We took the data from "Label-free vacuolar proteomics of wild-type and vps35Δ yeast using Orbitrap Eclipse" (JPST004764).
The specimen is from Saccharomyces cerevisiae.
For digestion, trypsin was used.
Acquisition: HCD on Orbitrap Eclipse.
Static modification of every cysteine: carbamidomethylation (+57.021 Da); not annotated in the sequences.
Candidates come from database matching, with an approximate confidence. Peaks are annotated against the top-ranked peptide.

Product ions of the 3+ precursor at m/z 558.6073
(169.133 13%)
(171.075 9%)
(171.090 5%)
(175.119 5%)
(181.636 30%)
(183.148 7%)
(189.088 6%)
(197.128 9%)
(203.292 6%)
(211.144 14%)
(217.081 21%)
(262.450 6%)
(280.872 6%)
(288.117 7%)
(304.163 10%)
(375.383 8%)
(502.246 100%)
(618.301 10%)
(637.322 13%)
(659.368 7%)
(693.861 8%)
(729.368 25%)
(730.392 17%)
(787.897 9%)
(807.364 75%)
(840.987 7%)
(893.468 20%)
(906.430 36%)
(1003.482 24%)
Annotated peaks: y1 at 175.119 | a2 at 189.088 | b2 at 217.081 | b3 at 288.117 | y2 at 304.163 | y10²⁺ at 637.322 | y5 at 659.368 | y11²⁺ at 693.861 | y12²⁺ at 729.368 | y7 at 893.468
Best candidate: TDALDQHYALLEER
Probability correct: 0.99
Could also be: none
Mods: none
Formula: C72H112N20O26
Explained intensity: 24%
Organism: Saccharomyces cerevisiae
Peptide ends: one end was not made by the enzyme